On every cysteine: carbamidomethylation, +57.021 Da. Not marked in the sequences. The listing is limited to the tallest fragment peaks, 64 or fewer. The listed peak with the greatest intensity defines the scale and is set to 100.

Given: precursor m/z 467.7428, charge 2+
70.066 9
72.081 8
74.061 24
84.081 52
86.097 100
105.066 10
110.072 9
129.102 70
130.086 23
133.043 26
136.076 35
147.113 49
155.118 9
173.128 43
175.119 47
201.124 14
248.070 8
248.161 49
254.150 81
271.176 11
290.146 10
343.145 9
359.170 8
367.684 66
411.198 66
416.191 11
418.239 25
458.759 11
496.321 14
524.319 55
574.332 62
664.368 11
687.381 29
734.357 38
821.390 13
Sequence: LSCGVKN(deam)R
Estimated confidence: secure
Other candidates: none
Mods: deamidation on N7
Monoisotopic mass: 933.4702 Da
Error: +0.9 ppm
Cleavages seen: 6 of 7
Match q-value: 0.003
Taxon: Homo sapiens
Order not fixed by the main ion series: G4-V5
Annotation: 86.097: immonium L/I, 411.198: y7(2+), 367.684: y6(2+), 574.332: y5, 84.081: immonium K-17, 175.119: y1, 173.128: a2, 734.357: y6, 133.043: immonium C(cam), 418.239: y3, 201.124: b2, 821.390: y7, 290.146: y2, 343.145: b3-18, 248.070: internal SC, 359.170: y6-17(2+), 72.081: immonium V

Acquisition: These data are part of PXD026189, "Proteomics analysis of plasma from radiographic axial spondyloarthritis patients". Source organism: Homo sapiens. The sample: material: depleted plasma; treatment: adalimumab; clinical group: axial spondyloarthritis, non-responder. The proteins had been digested by trypsin. Instrument used: Q Exactive HF.